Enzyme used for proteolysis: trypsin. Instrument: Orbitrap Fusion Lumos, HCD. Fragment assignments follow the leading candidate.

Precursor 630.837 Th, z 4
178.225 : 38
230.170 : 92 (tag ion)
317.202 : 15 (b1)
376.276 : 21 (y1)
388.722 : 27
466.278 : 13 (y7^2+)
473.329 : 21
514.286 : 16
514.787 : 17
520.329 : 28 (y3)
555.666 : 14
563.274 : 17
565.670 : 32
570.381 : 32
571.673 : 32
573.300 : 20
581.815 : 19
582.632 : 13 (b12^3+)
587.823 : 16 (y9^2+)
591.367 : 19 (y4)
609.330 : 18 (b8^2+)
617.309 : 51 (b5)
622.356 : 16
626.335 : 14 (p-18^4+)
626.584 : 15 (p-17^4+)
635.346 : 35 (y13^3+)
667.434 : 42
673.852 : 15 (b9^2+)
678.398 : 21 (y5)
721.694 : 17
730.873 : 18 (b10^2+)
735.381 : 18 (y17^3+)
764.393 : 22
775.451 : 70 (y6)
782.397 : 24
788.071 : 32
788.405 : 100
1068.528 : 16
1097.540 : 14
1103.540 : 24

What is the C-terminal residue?
Residue: lysine (K).

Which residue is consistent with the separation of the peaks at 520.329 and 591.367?
Delta = 71.038; match: alanine (A) (residue mass 71.037).

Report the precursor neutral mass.
Result 2519.319 Da; calc: (m/z − 1.00728) × 4.

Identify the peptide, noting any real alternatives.
[+229.1629]-SAGGDENK[+229.1629]ENERPSAGSK[+229.1629]
Certainty: 99%

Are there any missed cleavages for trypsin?
1 skipped, after K8.

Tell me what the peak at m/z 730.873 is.
m/z 730.873 is b10^2+: the first 10 residues (SAGGDENKEN), charge 2+.

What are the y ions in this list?
y1, y3, y4, y5, y6, y7, y9, y13 and y17.

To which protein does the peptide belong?
Signal recognition particle subunit SRP68 (Srp68, Q8BMA6), residues 31 to 48.